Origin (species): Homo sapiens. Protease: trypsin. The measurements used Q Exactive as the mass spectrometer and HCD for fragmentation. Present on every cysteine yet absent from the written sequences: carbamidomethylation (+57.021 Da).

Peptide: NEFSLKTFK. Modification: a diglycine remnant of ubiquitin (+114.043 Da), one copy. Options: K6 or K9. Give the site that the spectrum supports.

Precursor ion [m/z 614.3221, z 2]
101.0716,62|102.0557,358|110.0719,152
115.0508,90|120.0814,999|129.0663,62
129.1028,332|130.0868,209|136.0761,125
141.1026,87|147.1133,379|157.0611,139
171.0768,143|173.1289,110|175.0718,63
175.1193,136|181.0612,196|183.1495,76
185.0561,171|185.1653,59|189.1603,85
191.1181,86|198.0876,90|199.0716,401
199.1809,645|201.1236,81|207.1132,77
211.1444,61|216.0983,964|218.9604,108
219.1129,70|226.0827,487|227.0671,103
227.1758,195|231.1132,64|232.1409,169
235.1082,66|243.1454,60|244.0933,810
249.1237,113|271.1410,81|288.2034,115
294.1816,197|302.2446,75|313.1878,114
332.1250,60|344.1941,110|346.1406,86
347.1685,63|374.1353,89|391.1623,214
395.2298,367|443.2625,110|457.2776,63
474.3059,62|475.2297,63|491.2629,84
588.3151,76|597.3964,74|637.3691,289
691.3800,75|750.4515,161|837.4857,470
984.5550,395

ion(s): y1+ at 147.1133, y2+ at 294.1816 and y3+ at 395.2298 | fits: K6 | does not fit: K9. K6 is the modified position, so the peptide reads NEFSLK[+114.0429]TFK.

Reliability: near certain, 99%
Fragment ions: y1+ = 147.1133 | y2+ = 294.1816 | y3+ = 395.2298 | y4+ = 637.3691 | y5+ = 750.4515 | y6+ = 837.4857 | y7+ = 984.5550 | b2+ = 244.0933 | b3+ = 391.1623 | y1-H2O+ = 129.1028 | y1-NH3+ = 130.0868 | b2-H2O+ = 226.0827 | b2-NH3+ = 227.0671 | b3-NH3+ = 374.1353 | a2+ = 216.0983 | SL-CO internal = 173.1289 | SL internal = 201.1236 | FS-CO internal = 207.1132 | TF-H2O internal = 231.1132 | FS internal = 235.1082 | TF internal = 249.1237 | K[+114.0429]T internal = 344.1941 | SLK[+114.0429] internal = 443.2625 | LK[+114.0429]T internal = 457.2776 | K[+114.0429]TF internal = 491.2629 | immonium E = 102.0557 | immonium F = 120.0814